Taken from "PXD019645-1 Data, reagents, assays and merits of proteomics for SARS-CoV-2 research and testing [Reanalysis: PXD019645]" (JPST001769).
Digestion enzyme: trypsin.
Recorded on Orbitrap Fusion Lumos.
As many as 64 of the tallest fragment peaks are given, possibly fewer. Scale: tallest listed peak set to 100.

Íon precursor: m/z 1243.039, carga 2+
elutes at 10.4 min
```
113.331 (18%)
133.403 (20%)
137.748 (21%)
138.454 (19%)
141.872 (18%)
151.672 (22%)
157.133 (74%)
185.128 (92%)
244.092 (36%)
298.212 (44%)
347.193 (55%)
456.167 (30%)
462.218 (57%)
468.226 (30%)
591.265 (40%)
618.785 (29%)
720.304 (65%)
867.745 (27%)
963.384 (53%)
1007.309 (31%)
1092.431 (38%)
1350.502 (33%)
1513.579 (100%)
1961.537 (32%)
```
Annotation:
347.193: y3 +AEK
462.218: y4 +D
591.265: y5 +E
720.304: y6 +E
963.384: y8 +NE
1092.431: y9 +E
1513.579: y12 +YEE
185.128: b2 +AL
298.212: b3 +L
157.133: a2
244.092: NE internal
Shortlist:
1. ALLSSSGLNEYEEENEEEDAEK, probability 0.90
Modifications: none | Matched intensity: 66% | Order not fixed by the main ion series: A1-L2, S4-E10, Y11-E13, N15-E16, A20-K22